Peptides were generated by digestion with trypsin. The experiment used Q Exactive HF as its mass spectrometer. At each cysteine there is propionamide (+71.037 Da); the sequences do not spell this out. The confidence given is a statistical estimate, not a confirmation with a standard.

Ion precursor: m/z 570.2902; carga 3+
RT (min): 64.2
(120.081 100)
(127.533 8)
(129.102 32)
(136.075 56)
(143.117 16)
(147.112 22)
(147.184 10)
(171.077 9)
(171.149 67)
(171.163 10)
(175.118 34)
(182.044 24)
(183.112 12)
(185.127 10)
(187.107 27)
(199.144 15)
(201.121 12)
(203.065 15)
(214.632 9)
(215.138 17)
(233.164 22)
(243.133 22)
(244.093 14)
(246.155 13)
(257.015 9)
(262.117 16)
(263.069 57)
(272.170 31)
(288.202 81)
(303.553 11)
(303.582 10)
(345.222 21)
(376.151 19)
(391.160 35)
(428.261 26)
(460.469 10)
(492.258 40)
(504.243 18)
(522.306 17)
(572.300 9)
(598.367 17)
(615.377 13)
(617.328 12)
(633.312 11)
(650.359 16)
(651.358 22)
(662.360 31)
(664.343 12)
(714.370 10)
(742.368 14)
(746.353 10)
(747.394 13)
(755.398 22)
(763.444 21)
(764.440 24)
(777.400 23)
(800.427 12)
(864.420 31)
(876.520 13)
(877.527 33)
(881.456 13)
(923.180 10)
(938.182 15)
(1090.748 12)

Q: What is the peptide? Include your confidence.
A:
  FNEILEVSDGIM[+15.9949]VAR - 99%

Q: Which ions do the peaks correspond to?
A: 120.081 -> immonium F, 175.118 -> y1+, 246.155 -> y2+, 262.117 -> b2+, 345.222 -> y3+, 391.160 -> b3+, 428.261 -> y4-CH4SO+, 492.258 -> y4+, 504.243 -> b4+, 598.367 -> y6-CH4SO+, 617.328 -> b5+, 662.360 -> y6+, 800.427 -> y8-CH4SO+, 864.420 -> y8+

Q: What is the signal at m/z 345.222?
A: Peak at m/z 345.222, assigned y3+: the last 3 residues (VAR), charge 1+.